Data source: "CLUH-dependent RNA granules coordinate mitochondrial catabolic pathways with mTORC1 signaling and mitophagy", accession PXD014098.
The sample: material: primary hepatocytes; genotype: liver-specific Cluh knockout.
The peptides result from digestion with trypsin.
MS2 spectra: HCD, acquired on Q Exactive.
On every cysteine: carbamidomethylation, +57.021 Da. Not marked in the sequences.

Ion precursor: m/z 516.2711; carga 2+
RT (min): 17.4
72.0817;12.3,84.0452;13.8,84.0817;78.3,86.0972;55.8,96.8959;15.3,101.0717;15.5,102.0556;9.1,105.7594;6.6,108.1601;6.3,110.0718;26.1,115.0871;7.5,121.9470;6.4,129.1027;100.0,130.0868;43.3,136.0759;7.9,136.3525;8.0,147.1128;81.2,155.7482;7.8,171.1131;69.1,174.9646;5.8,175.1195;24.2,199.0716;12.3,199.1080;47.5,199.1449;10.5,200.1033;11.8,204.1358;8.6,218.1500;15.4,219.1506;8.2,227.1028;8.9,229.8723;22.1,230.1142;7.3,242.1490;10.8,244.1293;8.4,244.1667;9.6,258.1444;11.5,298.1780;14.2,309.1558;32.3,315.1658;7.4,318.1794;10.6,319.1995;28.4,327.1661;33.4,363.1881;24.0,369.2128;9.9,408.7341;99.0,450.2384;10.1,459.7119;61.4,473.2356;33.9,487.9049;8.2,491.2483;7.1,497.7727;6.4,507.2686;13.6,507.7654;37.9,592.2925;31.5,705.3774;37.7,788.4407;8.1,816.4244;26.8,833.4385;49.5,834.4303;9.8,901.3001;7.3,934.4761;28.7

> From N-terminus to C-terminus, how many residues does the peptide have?
Its length is 9 residues.

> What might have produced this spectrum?
PTQITQSEK
How sure: 99%

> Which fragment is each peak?
147.1128	y1
363.1881	y3
491.2483	y4
592.2925	y5
705.3774	y6
833.4385	y7
934.4761	y8
199.1080	b2
327.1661	b3
129.1027	y1-H2O
130.0868	y1-NH3
258.1444	y2-H2O
473.2356	y4-H2O
309.1558	b3-H2O
171.1131	a2
507.2686	parent-H2O++
507.7654	parent-NH3++
230.1142	int(TQ)
242.1490	int(QI)
84.0452	immonium E-H2O
84.0817	immonium K-NH3
86.0972	immonium L/I
101.0717	immonium Q
102.0556	immonium E

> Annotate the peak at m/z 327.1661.
The ion b3 gives the peak at m/z 327.1661; it corresponds to the first 3 residues (PTQ), charge 1+.

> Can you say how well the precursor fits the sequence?
theoretical_mz=516.2720; error=-1.8 ppm.

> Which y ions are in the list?
y1, y3, y4, y5, y6, y7 and y8.

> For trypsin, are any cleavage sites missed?
Missed cleavages: none.